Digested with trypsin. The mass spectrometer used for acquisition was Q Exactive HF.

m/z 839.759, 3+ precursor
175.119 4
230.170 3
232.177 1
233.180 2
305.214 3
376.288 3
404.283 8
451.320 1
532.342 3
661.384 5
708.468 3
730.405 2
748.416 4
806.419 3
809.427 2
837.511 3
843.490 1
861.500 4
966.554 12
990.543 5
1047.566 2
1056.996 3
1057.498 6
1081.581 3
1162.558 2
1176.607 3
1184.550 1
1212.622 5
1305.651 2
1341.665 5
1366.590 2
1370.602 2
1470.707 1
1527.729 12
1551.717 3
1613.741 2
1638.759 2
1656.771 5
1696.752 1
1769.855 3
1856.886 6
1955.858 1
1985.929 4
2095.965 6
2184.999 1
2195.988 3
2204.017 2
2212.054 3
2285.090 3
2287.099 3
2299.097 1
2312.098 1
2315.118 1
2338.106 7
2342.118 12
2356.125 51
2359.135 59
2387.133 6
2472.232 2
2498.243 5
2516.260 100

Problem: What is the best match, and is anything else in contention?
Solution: (tmtpro)-VQESLEGEEMDEETK(tmtpro)R
Confidence: 0.99

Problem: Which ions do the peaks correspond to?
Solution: 175.119 y1 +R, 708.468 y3 +TK(tmtpro), 837.511 y4 +E, 966.554 y5 +E, 1081.581 y6 +D, 1212.622 y7 +M, 1341.665 y8 +E, 1470.707 y9 +E, 1527.729 y10 +G, 1656.771 y11 +E, 1769.855 y12 +L, 1856.886 y13 +S, 1985.929 y14 +E, 1057.498 y15++ +Q, 404.283 b1 +(tmtpro)-V, 532.342 b2 +Q, 661.384 b3 +E, 748.416 b4 +S, 861.500 b5 +L, 990.543 b6 +E, 1047.566 b7 +G, 1176.607 b8 +E, 1305.651 b9 +E, 1551.717 b11 +MD, 1638.759 y11-H2O, 2095.965 y15-H2O, 730.405 b4-H2O, 843.490 b5-H2O, 376.288 a1, 305.214 whole tag

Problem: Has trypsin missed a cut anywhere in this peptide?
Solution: 1, C-terminal to K15.

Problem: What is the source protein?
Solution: Zinc finger FYVE domain-containing protein 1 (Zfyve1, D4A3T4), residues 126 to 141.

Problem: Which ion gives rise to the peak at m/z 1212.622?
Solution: m/z 1212.622 is identified as y7, representing the last 7 residues (MDEETKR), charge 1+.

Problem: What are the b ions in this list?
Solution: b1, b2, b3, b4, b5, b6, b7, b8, b9 and b11.